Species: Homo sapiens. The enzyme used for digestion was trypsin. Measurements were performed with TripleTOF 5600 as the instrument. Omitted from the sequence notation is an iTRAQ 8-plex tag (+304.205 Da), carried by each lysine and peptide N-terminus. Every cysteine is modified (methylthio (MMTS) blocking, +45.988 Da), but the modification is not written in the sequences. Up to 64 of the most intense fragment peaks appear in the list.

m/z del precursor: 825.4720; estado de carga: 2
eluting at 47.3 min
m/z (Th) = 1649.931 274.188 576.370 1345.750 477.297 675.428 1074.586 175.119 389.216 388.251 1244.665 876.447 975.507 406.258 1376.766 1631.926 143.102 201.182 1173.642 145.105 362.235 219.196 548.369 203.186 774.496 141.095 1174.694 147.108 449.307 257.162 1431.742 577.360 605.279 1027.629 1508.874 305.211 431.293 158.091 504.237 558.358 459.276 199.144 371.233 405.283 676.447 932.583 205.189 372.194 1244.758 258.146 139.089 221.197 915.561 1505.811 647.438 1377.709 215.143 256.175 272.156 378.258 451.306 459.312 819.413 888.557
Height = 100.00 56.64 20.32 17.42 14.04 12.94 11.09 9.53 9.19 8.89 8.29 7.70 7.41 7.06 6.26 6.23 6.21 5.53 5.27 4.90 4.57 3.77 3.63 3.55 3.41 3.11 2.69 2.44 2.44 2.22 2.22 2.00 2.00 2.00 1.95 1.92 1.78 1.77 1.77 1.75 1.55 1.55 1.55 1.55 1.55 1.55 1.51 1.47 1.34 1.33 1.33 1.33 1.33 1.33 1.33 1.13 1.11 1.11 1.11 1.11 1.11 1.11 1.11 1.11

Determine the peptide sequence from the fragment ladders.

Since the precursor at m/z 825.4720 has charge 2+, its neutral mass is 1648.929 Da.

y series, C-terminal residue first, counted from water plus a proton (19.018):
y1 175.119: +156.101 = R
y2 274.188: +99.069 = V
y3 389.216: +115.028 = D
y4 504.237: +115.021 = D
y5 605.279: +101.042 = T
y7 819.413: +214.134 = a gap that fits L/I + T (order open)
y8 876.447: +57.034 = G
y9 975.507: +99.060 = V
y10 1074.586: +99.079 = V
y11 1173.642: +99.056 = V
y12 1244.665: +71.023 = A
The gap from the last y ion to the whole peptide (MH+) is 405.27, which corresponds to T with the terminal +304.21

Beginning at a proton (1.007), read the b ions from the N-terminus:
b1 406.258: +405.251 = T with the terminal +304.21
b2 477.297: +71.039 = A
b3 576.370: +99.073 = V
b4 675.428: +99.058 = V
b5 774.496: +99.068 = V
b7 932.583: +158.087 = a gap that fits A + S, or G + T (order open)
b? 1376.766: +444.183 = an unread stretch
What remains between the final b ion and the whole peptide (MH+, less water)? 255.16 = a gap that fits R + V (order open)

Joining the ladders at b 932.583 and y 819.413: 101.05 = T
Joining the ladders at b 932.583 and y 605.279: 113.08 = L/I

The match is TAVVVGTITDDVR (calculated mass 1648.930 Da). Note that the steps do not separate L from I.

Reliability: high
Peak labels:
  158.09 y1-NH3
  175.12 y1
  199.14 int. VV
  256.18 y2-H2O
  257.16 y2-NH3
  258.15 int. VGT
  274.19 y2
  305.21 tag ion
  372.19 y3-NH3
  378.26 a1
  389.22 y3
  406.26 b1
  449.31 a2
  477.30 b2
  504.24 y4
  548.37 a3
  558.36 b3-H2O
  576.37 b3
  605.28 y5
  647.44 a4
  675.43 b4
  774.50 b5
  819.41 y7
  876.45 y8
  932.58 b7
  975.51 y9
  1027.63 b8-H2O
  1074.59 y10
  1173.64 y11
  1244.67 y12
  1376.77 b11
  1649.93 parent